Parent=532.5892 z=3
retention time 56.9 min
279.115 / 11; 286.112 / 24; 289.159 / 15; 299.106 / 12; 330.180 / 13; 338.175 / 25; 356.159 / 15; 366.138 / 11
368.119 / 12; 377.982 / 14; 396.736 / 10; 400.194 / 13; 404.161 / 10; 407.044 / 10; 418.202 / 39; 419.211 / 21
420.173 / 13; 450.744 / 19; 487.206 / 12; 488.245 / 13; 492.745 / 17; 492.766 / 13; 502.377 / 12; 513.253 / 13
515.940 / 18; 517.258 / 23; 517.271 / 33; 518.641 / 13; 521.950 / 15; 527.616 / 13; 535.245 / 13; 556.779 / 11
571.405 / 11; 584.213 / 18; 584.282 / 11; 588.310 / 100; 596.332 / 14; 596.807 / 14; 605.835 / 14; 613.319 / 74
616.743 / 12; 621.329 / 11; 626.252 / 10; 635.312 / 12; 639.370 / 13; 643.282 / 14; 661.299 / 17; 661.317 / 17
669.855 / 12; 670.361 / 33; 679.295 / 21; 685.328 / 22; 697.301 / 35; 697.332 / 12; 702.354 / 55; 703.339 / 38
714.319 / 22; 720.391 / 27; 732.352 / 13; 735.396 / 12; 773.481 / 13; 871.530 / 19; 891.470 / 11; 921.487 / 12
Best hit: NNGIFNAYNAVENR, highly likely
Mods: none | Formula: C68H102N22O23 | Mass error: -1.9 ppm | Intensity explained: 29% | Order taken from the database: N1-G3, I4-Y8, N13-R14
Peak identities:
279.115 / 11 = unassigned; 286.112 / 24 = b3; 289.159 / 15 = y2; 299.106 / 12 = unassigned; 330.180 / 13 = unassigned; 338.175 / 25 = unassigned; 356.159 / 15 = unassigned; 366.138 / 11 = unassigned
368.119 / 12 = unassigned; 377.982 / 14 = unassigned; 396.736 / 10 = unassigned; 400.194 / 13 = y3-H2O; 404.161 / 10 = unassigned; 407.044 / 10 = unassigned; 418.202 / 39 = y3; 419.211 / 21 = unassigned
420.173 / 13 = unassigned; 450.744 / 19 = unassigned; 487.206 / 12 = unassigned; 488.245 / 13 = unassigned; 492.745 / 17 = unassigned; 492.766 / 13 = unassigned; 502.377 / 12 = unassigned; 513.253 / 13 = unassigned
515.940 / 18 = unassigned; 517.258 / 23 = unassigned; 517.271 / 33 = y4; 518.641 / 13 = unassigned; 521.950 / 15 = unassigned; 527.616 / 13 = unassigned; 535.245 / 13 = unassigned; 556.779 / 11 = unassigned
571.405 / 11 = unassigned; 584.213 / 18 = unassigned; 584.282 / 11 = unassigned; 588.310 / 100 = y5; 596.332 / 14 = unassigned; 596.807 / 14 = unassigned; 605.835 / 14 = unassigned; 613.319 / 74 = unassigned
616.743 / 12 = unassigned; 621.329 / 11 = unassigned; 626.252 / 10 = unassigned; 635.312 / 12 = unassigned; 639.370 / 13 = unassigned; 643.282 / 14 = b6-NH3; 661.299 / 17 = unassigned; 661.317 / 17 = unassigned
669.855 / 12 = unassigned; 670.361 / 33 = unassigned; 679.295 / 21 = unassigned; 685.328 / 22 = y6-NH3; 697.301 / 35 = unassigned; 697.332 / 12 = unassigned; 702.354 / 55 = y6; 703.339 / 38 = unassigned
714.319 / 22 = b7-NH3; 720.391 / 27 = unassigned; 732.352 / 13 = y13-H2O 2+; 735.396 / 12 = unassigned; 773.481 / 13 = unassigned; 871.530 / 19 = unassigned; 891.470 / 11 = unassigned; 921.487 / 12 = unassigned

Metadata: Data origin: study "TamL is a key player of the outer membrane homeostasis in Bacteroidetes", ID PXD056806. Material from Flavobacterium johnsoniae was analysed. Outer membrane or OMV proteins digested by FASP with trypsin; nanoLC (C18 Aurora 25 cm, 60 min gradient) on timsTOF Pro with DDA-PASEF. Recorded for this sample: medium: CYE medium. The proteins had been digested by trypsin. Acquisition was done on timsTOF Pro.